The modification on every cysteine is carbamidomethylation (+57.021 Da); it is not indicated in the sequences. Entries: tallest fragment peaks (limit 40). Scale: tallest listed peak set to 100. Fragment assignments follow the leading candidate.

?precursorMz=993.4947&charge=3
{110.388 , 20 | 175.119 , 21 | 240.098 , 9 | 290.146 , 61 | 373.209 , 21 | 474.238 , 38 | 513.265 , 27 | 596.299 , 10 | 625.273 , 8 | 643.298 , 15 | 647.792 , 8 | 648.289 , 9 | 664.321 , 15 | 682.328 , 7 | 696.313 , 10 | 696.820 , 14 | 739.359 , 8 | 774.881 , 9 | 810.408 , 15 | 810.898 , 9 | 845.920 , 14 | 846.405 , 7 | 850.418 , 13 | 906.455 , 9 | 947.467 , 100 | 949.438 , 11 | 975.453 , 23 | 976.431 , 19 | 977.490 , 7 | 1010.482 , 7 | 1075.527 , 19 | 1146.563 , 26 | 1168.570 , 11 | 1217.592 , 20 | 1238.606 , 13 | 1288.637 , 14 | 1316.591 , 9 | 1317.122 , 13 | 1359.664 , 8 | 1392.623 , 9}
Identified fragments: 175.119 [y1 +R], 682.328 [y6], 850.418 [y8 +PA], 947.467 [y9 +P], 474.238 [y9^2], 1075.527 [y10 +Q], 1146.563 [y11 +A], 1217.592 [y12 +A], 1288.637 [y13 +A], 1359.664 [y14 +A], 906.455 [y20^2], 1168.570 [y25^2], 643.298 [b7], 1238.606 [b13], 739.359 [b16^2 +PAA], 774.881 [b17^2 +A], 810.408 [b18^2 +A], 845.920 [b19^2 +A], 664.321 [y6-H2O], 596.299 [int(PDKPSA)]
Sequence: GVAEASQPDKPSAPAAAAAAAAQPPASHGPER, 90%
Modified residues: none
Theoretical neutral mass: 2977.4642 Da
Mass error: -0.7 ppm
Intensity explained: 56%
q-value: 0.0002
Species: Bos taurus
Precursor neutral mass: 2977.462 Da
Order taken from the database: G1-Q7, P8-S12, P14-A16, P25-A26, S27-E31

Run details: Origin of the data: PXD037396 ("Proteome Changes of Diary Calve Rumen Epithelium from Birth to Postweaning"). The sample was prepared from Bos taurus. The study follows how the rumen epithelium of dairy calves changes in protein make-up from birth to after weaning. Male Holstein calves were sampled at day 0, 30, 60 and 90 of age, five per age. Their rumen epithelium was profiled by label-free shotgun proteomics. Sample conditions: strain: Holstein; material: rumen epithelium. Digestion enzyme: trypsin. For these measurements the instrument was Q Exactive HF and fragmentation was done by HCD.